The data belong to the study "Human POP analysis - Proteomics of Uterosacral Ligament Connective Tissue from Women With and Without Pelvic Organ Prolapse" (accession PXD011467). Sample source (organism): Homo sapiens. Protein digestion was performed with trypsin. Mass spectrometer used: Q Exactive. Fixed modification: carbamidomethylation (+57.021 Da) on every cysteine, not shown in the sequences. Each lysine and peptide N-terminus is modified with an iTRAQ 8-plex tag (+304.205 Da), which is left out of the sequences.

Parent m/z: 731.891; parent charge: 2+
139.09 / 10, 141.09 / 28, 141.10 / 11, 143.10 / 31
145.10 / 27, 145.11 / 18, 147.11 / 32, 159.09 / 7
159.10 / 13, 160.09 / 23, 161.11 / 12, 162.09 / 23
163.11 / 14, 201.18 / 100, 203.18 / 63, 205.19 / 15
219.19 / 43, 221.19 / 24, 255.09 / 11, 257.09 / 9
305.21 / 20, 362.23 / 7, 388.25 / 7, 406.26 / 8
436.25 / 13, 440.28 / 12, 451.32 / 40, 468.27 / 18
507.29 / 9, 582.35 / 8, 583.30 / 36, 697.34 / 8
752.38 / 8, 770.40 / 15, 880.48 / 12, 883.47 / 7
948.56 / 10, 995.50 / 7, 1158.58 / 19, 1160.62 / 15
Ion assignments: [(436.25, "b_1"), (451.32, "y_1"), (507.29, "b_2")]
Proposed peptides:
#1 MAADGDFK (30%)